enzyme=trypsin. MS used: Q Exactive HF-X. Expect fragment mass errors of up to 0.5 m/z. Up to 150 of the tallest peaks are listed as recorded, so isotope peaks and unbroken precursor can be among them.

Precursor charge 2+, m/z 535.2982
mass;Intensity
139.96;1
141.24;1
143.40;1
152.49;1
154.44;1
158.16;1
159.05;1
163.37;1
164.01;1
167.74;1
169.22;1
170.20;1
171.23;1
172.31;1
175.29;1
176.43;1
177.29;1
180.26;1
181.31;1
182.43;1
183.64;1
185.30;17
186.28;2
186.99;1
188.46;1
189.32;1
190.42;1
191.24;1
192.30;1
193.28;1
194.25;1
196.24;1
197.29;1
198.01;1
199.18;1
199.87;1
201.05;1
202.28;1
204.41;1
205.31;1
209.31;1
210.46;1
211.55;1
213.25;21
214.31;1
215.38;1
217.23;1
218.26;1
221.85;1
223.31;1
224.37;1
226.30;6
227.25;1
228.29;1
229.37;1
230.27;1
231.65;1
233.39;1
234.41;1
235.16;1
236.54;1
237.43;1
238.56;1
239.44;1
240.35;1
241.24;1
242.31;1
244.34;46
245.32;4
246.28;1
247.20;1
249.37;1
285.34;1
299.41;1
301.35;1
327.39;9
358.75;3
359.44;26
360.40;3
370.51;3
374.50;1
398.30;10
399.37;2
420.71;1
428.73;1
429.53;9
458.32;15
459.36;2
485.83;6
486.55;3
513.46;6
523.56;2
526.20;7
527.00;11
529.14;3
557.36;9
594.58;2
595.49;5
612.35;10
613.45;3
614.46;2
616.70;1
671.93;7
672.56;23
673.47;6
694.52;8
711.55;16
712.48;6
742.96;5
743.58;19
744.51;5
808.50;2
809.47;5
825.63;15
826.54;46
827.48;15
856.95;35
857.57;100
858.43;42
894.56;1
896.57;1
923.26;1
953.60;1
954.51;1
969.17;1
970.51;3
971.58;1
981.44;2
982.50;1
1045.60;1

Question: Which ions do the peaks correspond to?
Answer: y2 +PK at 244.34 | y3 +D at 359.44 | y4 +V at 458.32 | y5 +V at 557.36 | y6 +D at 672.56 | y7 +A at 743.58 | y8 +N at 857.57 | y8^2+ at 429.53 | y9 +L at 970.51 | y9^2+ at 485.83 | b2 +VL at 213.25 | b3 +N at 327.39 | b4 +A at 398.30 | b5 +D at 513.46 | b6 +V at 612.35 | b7 +V at 711.55 | b8 +D at 826.54 | y2-18 at 226.30 | b6-18 at 594.58 | b6-17 at 595.49 | b7-17 at 694.52 | b8-18 at 808.50 | b8-17 at 809.47 | a2 at 185.30 | a4 at 370.51 | y3 M+1 at 360.40 | b4 M+1 at 399.37 | y4 M+1 at 459.36 | b6 M+1 at 613.45 | y6 M+1 at 673.47 | b7 M+1 at 712.48 | y7 M+1 at 744.51 | b8 M+1 at 827.48 | y8 M+1 at 858.43 | y9 M+1 at 971.58

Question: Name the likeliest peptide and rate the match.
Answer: {"VLNADVVDPK": 0.99}

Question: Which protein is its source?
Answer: DNA-directed RNA polymerase subunit beta' (rpoC2, B1XHW1, Picosynechococcus sp.), residues 249 to 258.

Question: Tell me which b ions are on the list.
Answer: b2, b3, b4, b5, b6, b7 and b8.

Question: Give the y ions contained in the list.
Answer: y2, y3, y4, y5, y6, y7, y8 and y9.